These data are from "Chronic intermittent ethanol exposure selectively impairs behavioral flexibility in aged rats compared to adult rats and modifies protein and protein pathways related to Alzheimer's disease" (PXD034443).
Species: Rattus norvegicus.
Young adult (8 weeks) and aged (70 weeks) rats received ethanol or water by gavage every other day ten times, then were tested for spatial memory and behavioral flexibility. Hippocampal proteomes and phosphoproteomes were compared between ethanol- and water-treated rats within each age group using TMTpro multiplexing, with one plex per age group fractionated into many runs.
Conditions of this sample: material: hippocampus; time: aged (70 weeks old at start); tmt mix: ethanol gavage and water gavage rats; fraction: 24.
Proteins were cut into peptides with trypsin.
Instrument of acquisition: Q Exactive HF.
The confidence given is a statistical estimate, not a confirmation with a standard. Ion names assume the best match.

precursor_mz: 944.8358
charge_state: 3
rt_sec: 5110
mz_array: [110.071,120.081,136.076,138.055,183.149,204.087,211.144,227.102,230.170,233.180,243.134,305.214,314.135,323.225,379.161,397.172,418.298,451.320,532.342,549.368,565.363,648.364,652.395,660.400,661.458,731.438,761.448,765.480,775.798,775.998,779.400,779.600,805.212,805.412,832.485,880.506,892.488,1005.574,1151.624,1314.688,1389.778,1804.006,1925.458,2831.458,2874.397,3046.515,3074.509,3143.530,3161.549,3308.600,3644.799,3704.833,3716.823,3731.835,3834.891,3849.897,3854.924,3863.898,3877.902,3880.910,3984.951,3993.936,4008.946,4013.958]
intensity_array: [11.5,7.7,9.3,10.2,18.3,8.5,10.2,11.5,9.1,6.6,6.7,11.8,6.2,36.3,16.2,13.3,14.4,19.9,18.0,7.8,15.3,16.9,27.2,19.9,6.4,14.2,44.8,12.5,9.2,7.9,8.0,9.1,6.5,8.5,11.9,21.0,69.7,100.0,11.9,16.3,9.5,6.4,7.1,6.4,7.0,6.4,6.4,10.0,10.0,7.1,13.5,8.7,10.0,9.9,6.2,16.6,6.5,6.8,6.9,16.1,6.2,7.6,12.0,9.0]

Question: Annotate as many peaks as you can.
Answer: y1 +K(+304.21) 451.320 | y2 +N 565.363 | y3 +S 652.395 | y4 +L 765.480 | y5 +D 880.506 | y8 +GDV 1151.624 | y9 +Y 1314.688 | b3 +(+304.21)-QTN 648.364 | b4 +L 761.448 | b5 +M 892.488 | b6 +L 1005.574 | int. LP-CO 183.149 | int. LP 211.144 | int. PE 227.102 | int. PES 314.135 | Y immonium 136.076 | intact tag 305.214

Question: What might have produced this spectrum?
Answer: (+304.21)-QTNLMLPESTVYGDVDLSNK(+304.21), 99%

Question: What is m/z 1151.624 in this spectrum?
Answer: The peak at m/z 1151.624 is assigned to y8, which represents the last 8 residues (GDVDLSNK), charge 1+.

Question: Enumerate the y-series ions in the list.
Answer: y1, y2, y3, y4, y5, y8 and y9.

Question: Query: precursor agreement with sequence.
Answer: That is an error of -0.6 ppm, since the calculated m/z is 944.8363.

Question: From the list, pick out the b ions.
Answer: b3, b4, b5 and b6.